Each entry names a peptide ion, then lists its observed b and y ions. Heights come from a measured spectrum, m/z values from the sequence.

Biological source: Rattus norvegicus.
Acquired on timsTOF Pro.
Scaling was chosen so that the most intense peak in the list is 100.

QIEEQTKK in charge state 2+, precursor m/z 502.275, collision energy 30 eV
```text
| 376.255 | 72 | (y3),
| 500.235 | 65 | (b4),
| 504.314 | 56 | (y4),
| 633.357 | 43 | (y5),
| 762.399 | 100 | (y6),
| 875.483 | 37 | (y7)
```

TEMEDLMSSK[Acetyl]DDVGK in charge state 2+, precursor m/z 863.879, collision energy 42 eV
```text
| 204.134 | 100 | (y2),
| 231.098 | 71 | (b2),
| 303.203 | 47 | (y3),
| 362.138 | 70 | (b3),
| 418.230 | 52 | (y4),
| 491.181 | 91 | (b4),
| 533.257 | 58 | (y5),
| 606.208 | 56 | (b5),
| 703.362 | 69 | (y6),
| 719.292 | 88 | (b6),
| 790.394 | 62 | (y7),
| 850.332 | 63 | (b7),
| 877.426 | 87 | (y8),
| 937.364 | 50 | (b8),
| 1008.467 | 78 | (y9),
| 1121.551 | 36 | (y10),
| 1236.578 | 50 | (y11),
| 1365.620 | 19 | (y12),
| 1496.661 | 28 | (y13),
| 1523.624 | 21 | (b13)
```

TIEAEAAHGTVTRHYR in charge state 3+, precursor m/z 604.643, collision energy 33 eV
```text
| 215.139 | 42 | (b2),
| 338.182 | 18 | (y2),
| 440.712 | 29 | (b9++),
| 475.241 | 32 | (y3),
| 544.261 | 20 | (b5),
| 563.797 | 63 | (y9++),
| 599.315 | 25 | (y10++),
| 631.342 | 23 | (y4),
| 634.834 | 29 | (y11++),
| 699.355 | 32 | (y12++),
| 732.390 | 11 | (y5),
| 734.874 | 32 | (y13++),
| 737.873 | 10 | (b14++),
| 799.395 | 100 | (y14++),
| 932.506 | 13 | (y7),
| 989.528 | 20 | (y8),
| 1080.532 | 3 | (b11),
| 1126.586 | 6 | (y9),
| 1268.661 | 13 | (y11)
```

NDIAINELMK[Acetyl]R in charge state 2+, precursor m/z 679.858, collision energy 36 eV
```text
| 230.077 | 65 | (b2),
| 343.161 | 33 | (b3),
| 345.224 | 41 | (y2),
| 414.198 | 71 | (b4),
| 476.265 | 49 | (y3),
| 527.282 | 88 | (b5),
| 589.349 | 56 | (y4),
| 641.325 | 61 | (b6),
| 718.392 | 53 | (y5),
| 770.368 | 59 | (b7),
| 832.435 | 100 | (y6),
| 945.519 | 54 | (y7),
| 1016.556 | 49 | (y8),
| 1129.640 | 43 | (y9)
```

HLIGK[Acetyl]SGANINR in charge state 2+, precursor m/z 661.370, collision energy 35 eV
```text
| 251.150 | 48 | (b2),
| 289.162 | 32 | (y2),
| 364.234 | 32 | (b3),
| 516.289 | 13 | (y4),
| 587.326 | 19 | (y5),
| 591.361 | 28 | (b5),
| 644.347 | 41 | (y6),
| 678.393 | 29 | (b6),
| 731.379 | 27 | (y7),
| 901.485 | 26 | (y8),
| 920.495 | 23 | (b9),
| 958.506 | 37 | (y9),
| 1033.579 | 17 | (b10),
| 1071.591 | 100 | (y10),
| 1147.622 | 13 | (b11),
| 1184.675 | 10 | (y11)
```

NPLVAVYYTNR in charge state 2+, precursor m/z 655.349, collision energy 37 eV
```text
| 212.103 | 100 | (b2),
| 325.187 | 93 | (b3),
| 390.210 | 17 | (y3),
| 424.255 | 39 | (b4),
| 495.293 | 23 | (b5),
| 553.273 | 55 | (y4),
| 594.361 | 7 | (b6),
| 716.336 | 37 | (y5),
| 757.424 | 13 | (b7),
| 815.405 | 41 | (y6),
| 886.442 | 61 | (y7),
| 985.510 | 81 | (y8),
| 1098.594 | 37 | (y9)
```

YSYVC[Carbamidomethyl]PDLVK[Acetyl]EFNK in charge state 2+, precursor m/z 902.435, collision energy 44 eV
```text
| 251.103 | 47 | (b2),
| 261.156 | 29 | (y2),
| 408.224 | 81 | (y3),
| 414.166 | 97 | (b3),
| 513.234 | 100 | (b4),
| 537.267 | 94 | (y4),
| 673.265 | 36 | (b5),
| 707.372 | 21 | (y5),
| 770.318 | 16 | (b6),
| 806.441 | 43 | (y6),
| 885.345 | 9 | (b7),
| 919.525 | 15 | (y7),
| 1034.552 | 41 | (y8),
| 1097.497 | 29 | (b9),
| 1131.604 | 57 | (y9),
| 1291.635 | 40 | (y10),
| 1390.703 | 36 | (y11)
```